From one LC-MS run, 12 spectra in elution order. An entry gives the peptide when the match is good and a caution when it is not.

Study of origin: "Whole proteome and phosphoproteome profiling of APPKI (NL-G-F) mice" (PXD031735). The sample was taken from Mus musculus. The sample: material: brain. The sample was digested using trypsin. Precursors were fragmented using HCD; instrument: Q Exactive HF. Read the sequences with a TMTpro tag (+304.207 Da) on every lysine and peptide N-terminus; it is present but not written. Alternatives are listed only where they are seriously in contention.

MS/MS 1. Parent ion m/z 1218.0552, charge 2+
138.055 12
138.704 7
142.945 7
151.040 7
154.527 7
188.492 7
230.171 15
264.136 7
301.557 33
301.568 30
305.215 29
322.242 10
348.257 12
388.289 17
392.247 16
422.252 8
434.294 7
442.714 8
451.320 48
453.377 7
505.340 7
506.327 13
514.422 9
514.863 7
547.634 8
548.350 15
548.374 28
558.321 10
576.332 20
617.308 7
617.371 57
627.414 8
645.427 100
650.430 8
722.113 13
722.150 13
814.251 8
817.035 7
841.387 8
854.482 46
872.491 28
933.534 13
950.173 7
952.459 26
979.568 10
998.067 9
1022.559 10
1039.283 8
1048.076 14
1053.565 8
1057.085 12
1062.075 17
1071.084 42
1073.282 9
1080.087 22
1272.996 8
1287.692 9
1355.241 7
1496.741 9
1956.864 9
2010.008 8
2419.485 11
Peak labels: -
Shortlist: no peptide assigned
Measured neutral mass: 2434.096 Da

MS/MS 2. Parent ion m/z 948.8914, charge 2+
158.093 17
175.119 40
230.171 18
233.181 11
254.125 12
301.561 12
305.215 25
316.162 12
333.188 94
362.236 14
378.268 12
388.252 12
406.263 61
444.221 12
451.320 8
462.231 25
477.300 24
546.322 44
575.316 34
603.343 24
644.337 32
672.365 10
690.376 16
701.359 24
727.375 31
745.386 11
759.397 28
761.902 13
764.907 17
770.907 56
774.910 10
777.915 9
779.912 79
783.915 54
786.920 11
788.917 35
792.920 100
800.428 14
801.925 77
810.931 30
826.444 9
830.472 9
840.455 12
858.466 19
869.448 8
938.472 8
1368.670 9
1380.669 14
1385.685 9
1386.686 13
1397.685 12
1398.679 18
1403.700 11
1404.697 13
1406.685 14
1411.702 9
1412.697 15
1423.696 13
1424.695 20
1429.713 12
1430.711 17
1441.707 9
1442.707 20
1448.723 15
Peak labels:
175.119  y1
333.188  y3
462.231  y4
575.316  y5
406.263  b1
477.300  b2
158.093  y1-NH3
316.162  y3-NH3
444.221  y4-H2O
644.337  y6-H3PO4
745.386  y7-H3PO4
546.322  b3-H3PO4
603.343  b4-H3PO4
690.376  b5-H3PO4
378.268  a1
305.215  whole tag
Shortlist:
* TAS[+79.9663]GSS[+79.9663]VTS[+79.9663]LEGTR 0.75
* TAS[+79.9663]GS[+79.9663]SVTS[+79.9663]LEGTR 0.10
* TASGS[+79.9663]S[+79.9663]VTS[+79.9663]LEGTR 0.10
Source protein: Protein NDRG1 (Ndrg1, Q62433)
Measured neutral mass: 1895.768 Da

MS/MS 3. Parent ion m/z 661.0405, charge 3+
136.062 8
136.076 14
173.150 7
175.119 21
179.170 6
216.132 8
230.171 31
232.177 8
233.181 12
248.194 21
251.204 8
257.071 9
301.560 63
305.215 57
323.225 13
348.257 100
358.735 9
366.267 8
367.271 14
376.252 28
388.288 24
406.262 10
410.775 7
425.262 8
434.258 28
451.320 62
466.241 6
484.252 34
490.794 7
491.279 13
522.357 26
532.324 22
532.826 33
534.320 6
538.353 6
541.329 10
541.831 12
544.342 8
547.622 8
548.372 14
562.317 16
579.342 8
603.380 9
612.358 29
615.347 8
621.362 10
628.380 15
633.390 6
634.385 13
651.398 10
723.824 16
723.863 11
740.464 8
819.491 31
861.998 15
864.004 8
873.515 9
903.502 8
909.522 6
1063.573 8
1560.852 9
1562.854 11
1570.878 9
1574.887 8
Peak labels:
451.320  y1
522.357  y2
651.398  y3
819.491  y5
434.258  b1
491.279  b2
562.317  b3
633.390  y3-H2O
532.324  b5-H3PO4(2+)
406.262  a1
534.320  a3
305.215  whole tag
532.826  b5-H3PO4(2+) iso1
Shortlist:
* EGAKS[+79.9663]PAEAK at M+1 0.99
Calculated mass: 1979.0910 Da
Explained intensity: 30%
Bonds covered: 7 of 9
Source protein: Neurofilament heavy polypeptide (Nefh, P19246)
Measured neutral mass: 1980.100 Da (M+1 peak)

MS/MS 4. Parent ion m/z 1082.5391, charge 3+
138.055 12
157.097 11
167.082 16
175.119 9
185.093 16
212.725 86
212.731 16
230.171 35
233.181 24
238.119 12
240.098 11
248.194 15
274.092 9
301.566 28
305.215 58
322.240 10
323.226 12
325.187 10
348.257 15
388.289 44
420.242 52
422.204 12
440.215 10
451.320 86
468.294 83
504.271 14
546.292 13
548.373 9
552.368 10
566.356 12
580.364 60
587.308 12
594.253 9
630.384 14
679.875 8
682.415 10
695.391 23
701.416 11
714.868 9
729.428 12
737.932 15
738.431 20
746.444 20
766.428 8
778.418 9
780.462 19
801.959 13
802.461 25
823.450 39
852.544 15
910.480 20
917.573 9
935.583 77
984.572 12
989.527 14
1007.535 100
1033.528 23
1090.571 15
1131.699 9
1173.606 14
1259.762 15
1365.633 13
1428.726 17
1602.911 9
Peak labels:
451.320  y1
580.364  y2
695.391  y3
766.428  y4
823.450  y5
910.480  y6
1007.535  y7
504.271  y7(2+)
420.242  b1
852.544  b2
989.527  y7-H2O
1090.571  y8-H3PO4
935.583  b3-H3PO4
468.294  b3-H3PO4(2+)
1131.699  b5-H3PO4
566.356  b5-H3PO4(2+)
1259.762  b6-H3PO4
630.384  b6-H3PO4(2+)
737.932  b8-H3PO4(2+)
1602.911  b9-H3PO4
801.959  b9-H3PO4(2+)
157.097  int PS-CO
167.082  int PS-H2O
185.093  int PS
325.187  int PVQ
305.215  whole tag
738.431  b8-H3PO4(2+) iso1
802.461  b9-H3PO4(2+) iso1
Shortlist:
* DKT[+79.9663]PVQSQQPSATT[+79.9663]PSGADEK at M+1 0.90
* DKT[+79.9663]PVQSQQPS[+79.9663]ATTPSGADEK at M+1 0.05
Calculated mass: 3243.5883 Da
Explained intensity: 59%
Bonds covered: 9 of 20
Source protein: 26S proteasome non-ATPase regulatory subunit 2 (Psmd2, Q8VDM4)
Measured neutral mass: 3244.595 Da (M+1 peak)

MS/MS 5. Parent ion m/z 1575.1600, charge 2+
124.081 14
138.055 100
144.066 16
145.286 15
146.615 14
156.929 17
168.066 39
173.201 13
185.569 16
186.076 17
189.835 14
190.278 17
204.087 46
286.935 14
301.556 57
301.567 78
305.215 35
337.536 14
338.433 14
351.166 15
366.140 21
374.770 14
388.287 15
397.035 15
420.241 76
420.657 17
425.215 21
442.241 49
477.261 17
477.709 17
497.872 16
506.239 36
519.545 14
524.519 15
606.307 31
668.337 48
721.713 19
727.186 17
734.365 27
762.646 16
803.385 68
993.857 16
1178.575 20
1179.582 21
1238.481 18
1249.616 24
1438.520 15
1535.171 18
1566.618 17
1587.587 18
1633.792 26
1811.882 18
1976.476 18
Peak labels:
506.239  y4
420.241  b1
477.261  b2
606.307  b3
734.365  b4
442.241  y4-CH4SO
668.337  y6-CH4SO
1178.575  y11-CH4SO
1249.616  y12-CH4SO
803.385  b5-H3PO4
305.215  whole tag
1179.582  y11-CH4SO iso1
Shortlist:
* DGEQS[+79.9663]PSEAS[+79.9663]PSAQAGPENIPEPM[+15.9949]SR at M+1 0.35
* DGEQS[+79.9663]PSEASPS[+79.9663]AQAGPENIPEPM[+15.9949]SR at M+1 0.10
* DGEQS[+79.9663]PS[+79.9663]EASPSAQAGPENIPEPM[+15.9949]SR at M+1 0.10
* something unlisted 0.45
Measured neutral mass: 3148.305 Da (M+1 peak)

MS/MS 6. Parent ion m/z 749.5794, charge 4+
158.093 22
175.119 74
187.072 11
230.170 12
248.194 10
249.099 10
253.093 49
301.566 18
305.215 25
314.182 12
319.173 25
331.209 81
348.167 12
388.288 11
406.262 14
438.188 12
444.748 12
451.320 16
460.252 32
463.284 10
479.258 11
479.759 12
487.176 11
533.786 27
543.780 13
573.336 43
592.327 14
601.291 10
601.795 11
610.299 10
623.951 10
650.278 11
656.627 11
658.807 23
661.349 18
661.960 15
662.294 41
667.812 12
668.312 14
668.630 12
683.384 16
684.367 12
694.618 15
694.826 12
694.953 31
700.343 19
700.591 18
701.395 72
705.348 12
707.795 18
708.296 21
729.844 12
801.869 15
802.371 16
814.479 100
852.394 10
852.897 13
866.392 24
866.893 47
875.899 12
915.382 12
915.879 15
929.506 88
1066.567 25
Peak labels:
175.119  y1
331.209  y3
460.252  y4
573.336  y5
701.395  y6
814.479  y7
929.506  y8
1066.567  y9
533.786  y9(2+)
406.262  b1
463.284  b2
592.327  b3
158.093  y1-NH3
314.182  y3-NH3
683.384  y6-H2O
684.367  y6-NH3
661.349  b4-H3PO4
444.748  b6-H3PO4(2+)
610.299  b9-H3PO4(2+)
650.278  b9-H2O(2+)
667.812  b10-H3PO4(2+)
707.795  b10-H2O(2+)
915.382  b15-H3PO4(2+)
187.072  int GE
253.093  int HD
305.215  whole tag
668.312  b10-H3PO4(2+) iso1
708.296  b10-H2O(2+) iso1
915.879  b15-H3PO4(2+) iso1
Shortlist:
* TGES[+79.9663]ARSEDDAAS[+79.9663]GEHDIQIEGVR at M+2 0.60
* TGES[+79.9663]ARS[+79.9663]EDDAASGEHDIQIEGVR at M+2 0.35
Source protein: Synaptic vesicle 2-related protein (Svop, Q8BFT9)
Measured neutral mass: 2994.288 Da (M+2 peak)

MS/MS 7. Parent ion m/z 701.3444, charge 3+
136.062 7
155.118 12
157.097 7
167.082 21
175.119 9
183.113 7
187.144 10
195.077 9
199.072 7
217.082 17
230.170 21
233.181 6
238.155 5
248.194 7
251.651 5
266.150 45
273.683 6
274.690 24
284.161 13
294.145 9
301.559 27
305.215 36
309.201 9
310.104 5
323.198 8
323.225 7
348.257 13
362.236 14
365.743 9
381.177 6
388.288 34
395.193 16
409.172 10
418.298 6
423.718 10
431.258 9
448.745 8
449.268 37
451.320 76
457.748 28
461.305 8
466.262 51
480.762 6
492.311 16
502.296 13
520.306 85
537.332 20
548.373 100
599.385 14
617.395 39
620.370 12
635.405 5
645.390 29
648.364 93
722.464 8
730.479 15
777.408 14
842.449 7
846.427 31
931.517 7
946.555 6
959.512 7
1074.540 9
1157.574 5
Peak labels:
451.320  y1
548.373  y2
274.690  y2(2+)
362.236  b1
449.268  b2
520.306  b3
648.364  b4
777.408  b5
617.395  y3-H3PO4
309.201  y3-H3PO4(2+)
730.479  y4-H3PO4
365.743  y4-H3PO4(2+)
946.555  y6-H3PO4
431.258  b2-H2O
502.296  b3-H2O
846.427  b6-H3PO4
959.512  b7-H3PO4
1074.540  b8-H3PO4
492.311  a3
620.370  a4
199.072  int DT-H2O
217.082  int DT
305.215  whole tag
Shortlist:
* GSAQES[+79.9663]LDTIS[+79.9663]PK at M+1 0.99
Calculated mass: 2100.0038 Da
Explained intensity: 56%
Bonds covered: 7 of 12
Source protein: Microtubule-associated protein 2 (Map2, P20357)
Measured neutral mass: 2101.011 Da (M+1 peak)

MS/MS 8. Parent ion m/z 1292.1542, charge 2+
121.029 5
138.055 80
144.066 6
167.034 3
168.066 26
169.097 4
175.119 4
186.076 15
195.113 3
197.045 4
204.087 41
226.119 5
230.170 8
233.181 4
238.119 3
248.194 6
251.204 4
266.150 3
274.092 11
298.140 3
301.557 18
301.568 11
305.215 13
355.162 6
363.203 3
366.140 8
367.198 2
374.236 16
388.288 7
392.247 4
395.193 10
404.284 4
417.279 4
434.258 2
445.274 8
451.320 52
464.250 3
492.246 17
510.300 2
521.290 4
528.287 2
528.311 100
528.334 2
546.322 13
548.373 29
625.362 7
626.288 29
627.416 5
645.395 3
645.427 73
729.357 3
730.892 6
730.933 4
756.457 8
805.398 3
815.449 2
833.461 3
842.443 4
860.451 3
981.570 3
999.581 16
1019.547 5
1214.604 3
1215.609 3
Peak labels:
451.320  y1
548.373  y2
645.427  y3
999.581  y6
627.416  y3-H2O
756.457  y4-H2O
981.570  y6-H2O
445.274  b2-H3PO4
546.322  b3-H3PO4
626.288  b3-H2O
266.150  int PPA
298.140  int PAE
355.162  int PQE
363.203  int PPPA
367.198  int ATPP
395.193  int PPAE
492.246  int PPPAE
305.215  whole tag
Shortlist:
* S[+79.9663]ATPPPAEPAS[+79.9663]LPQEPPK at M+1 0.45
* SAT[+79.9663]PPPAEPAS[+79.9663]LPQEPPK at M+1 0.30
* S[+79.9663]AT[+79.9663]PPPAEPASLPQEPPK at M+1 0.10
* something unlisted 0.15
Source protein: Ras GTPase-activating protein-binding protein 2 (G3bp2, P97379)
Measured neutral mass: 2582.294 Da (M+1 peak)

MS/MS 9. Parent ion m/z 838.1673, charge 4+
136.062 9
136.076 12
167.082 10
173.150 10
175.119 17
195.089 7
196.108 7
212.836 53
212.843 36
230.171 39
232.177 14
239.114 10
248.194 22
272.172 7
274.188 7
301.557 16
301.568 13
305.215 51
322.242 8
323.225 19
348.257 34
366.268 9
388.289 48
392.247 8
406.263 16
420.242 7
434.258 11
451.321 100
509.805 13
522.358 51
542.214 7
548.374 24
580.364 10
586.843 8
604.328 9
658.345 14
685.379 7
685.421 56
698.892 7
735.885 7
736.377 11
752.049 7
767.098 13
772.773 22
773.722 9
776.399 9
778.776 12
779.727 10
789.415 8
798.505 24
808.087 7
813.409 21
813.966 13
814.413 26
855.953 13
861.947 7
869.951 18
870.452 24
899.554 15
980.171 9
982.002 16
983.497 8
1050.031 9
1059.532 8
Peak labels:
451.321  y1
522.358  y2
685.421  y3
798.505  y4
899.554  y5
406.263  b1
509.805  y6-H2O(2+)
586.843  y8-H2O(2+)
813.409  b13-H3PO4(2+)
869.951  b14-H3PO4(2+)
136.076  Imm-Y
305.215  whole tag
870.452  b14-H3PO4(2+) iso1
Shortlist:
* TS[+79.9663]SESIYSRPGSSIPGS[+79.9663]PGHTIYAK at M+2 0.20
* TSS[+79.9663]ESIYSRPGSSIPGS[+79.9663]PGHTIYAK at M+2 0.15
* TSSESIYSRPGSS[+79.9663]IPGS[+79.9663]PGHTIYAK at M+2 0.15
* TSSESIYSRPGS[+79.9663]SIPGS[+79.9663]PGHTIYAK at M+2 0.10
* something unlisted 0.40
Measured neutral mass: 3348.640 Da (M+2 peak)

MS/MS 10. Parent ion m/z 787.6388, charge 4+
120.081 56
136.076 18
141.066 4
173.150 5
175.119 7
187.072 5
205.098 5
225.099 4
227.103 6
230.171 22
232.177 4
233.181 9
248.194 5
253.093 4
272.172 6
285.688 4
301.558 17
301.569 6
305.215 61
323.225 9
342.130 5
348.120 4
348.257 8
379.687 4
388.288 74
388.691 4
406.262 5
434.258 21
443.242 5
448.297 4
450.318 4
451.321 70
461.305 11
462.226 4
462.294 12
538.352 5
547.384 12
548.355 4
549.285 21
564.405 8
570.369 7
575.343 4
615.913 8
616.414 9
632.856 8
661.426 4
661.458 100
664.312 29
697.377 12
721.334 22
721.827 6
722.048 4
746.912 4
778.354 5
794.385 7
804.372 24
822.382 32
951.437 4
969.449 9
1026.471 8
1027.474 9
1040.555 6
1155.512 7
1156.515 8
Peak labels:
451.321  y1
564.405  y2
661.458  y3
547.384  y4(2+)
615.913  y5(2+)
434.258  b1
549.285  b2
664.312  b3
721.334  b4
822.382  b5
969.449  b6
1026.471  b7
1155.512  b8
804.372  b5-H2O
951.437  b6-H2O
406.262  a1
794.385  a5
187.072  int GE
205.098  int FG
225.099  int DH-CO
253.093  int DH
570.369  int HK
120.081  Imm-F
136.076  Imm-Y
305.215  whole tag
616.414  y5(2+) iso1
1027.474  b7 iso1
1156.515  b8 iso1
Shortlist:
* EDDGTFGEYS[+79.9663]DAEDHKPLK at M+2 0.65
* EDDGTFGEY[+79.9663]SDAEDHKPLK at M+2 0.35
Source protein: Neuronal cell adhesion molecule (Nrcam, Q810U4)
Measured neutral mass: 3146.526 Da (M+2 peak)

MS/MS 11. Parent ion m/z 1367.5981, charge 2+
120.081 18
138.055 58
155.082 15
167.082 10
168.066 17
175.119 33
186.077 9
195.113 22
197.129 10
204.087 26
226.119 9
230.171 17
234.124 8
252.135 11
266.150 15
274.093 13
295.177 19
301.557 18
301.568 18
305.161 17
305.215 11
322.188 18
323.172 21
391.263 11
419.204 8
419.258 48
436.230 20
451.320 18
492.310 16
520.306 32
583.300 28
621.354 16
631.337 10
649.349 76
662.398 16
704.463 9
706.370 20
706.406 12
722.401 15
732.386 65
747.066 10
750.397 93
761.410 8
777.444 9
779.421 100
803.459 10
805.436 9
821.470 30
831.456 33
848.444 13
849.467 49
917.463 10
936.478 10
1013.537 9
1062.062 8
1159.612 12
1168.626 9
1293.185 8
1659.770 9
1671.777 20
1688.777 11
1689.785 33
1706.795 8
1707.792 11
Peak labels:
175.119  y1
322.188  y2
436.230  y3
583.300  y4
779.421  y6
419.258  b1
520.306  b2
649.349  b3
750.397  b4
849.467  b5
305.161  y2-NH3
419.204  y3-NH3
848.444  y7-H3PO4
631.337  b3-H2O
732.386  b4-H2O
831.456  b5-H2O
391.263  a1
492.310  a2
621.354  a3
722.401  a4
821.470  a5
197.129  int VP
120.081  Imm-F
305.215  whole tag
Shortlist:
* NTETVPS[+79.9663]QNNSGSSS[+79.9663]PVFNFR at M+1 0.50
* NTETVPSQNNSGSS[+79.9663]S[+79.9663]PVFNFR at M+1 0.20
* NTETVPSQNNS[+79.9663]GSSS[+79.9663]PVFNFR at M+1 0.15
* NTETVPSQNNSGS[+79.9663]SS[+79.9663]PVFNFR at M+1 0.10
Source protein: Calmodulin-regulated spectrin-associated protein 3 (Camsap3, Q80VC9)
Measured neutral mass: 2733.182 Da (M+1 peak)

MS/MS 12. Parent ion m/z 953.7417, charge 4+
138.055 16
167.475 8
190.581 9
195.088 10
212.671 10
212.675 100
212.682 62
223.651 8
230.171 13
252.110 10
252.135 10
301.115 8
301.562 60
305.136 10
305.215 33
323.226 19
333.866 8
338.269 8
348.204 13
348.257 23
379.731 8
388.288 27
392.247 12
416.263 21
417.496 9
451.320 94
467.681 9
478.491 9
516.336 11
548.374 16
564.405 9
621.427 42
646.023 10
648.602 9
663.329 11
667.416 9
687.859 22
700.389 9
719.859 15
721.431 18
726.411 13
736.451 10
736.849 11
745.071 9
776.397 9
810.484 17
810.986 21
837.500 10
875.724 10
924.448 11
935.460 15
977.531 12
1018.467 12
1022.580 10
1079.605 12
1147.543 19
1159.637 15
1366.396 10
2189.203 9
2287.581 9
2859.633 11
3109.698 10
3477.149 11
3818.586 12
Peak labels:
451.320  y1
564.405  y2
621.427  y3
736.451  y4
837.500  y5
1022.580  y7
1159.637  y8
305.215  whole tag
Shortlist:
* RKSSS[+79.9663]S[+79.9663]VHLM[+15.9949]EPQTTVVHNATDGIK at M+1 0.10
* RKSSSSVHLM[+15.9949]EPQT[+79.9663]T[+79.9663]VVHNATDGIK at M+1 0.10
* RKS[+79.9663]SSS[+79.9663]VHLM[+15.9949]EPQTTVVHNATDGIK at M+1 0.10
* RKSS[+79.9663]SS[+79.9663]VHLM[+15.9949]EPQTTVVHNATDGIK at M+1 0.10
* something unlisted 0.60
Measured neutral mass: 3810.938 Da (M+1 peak)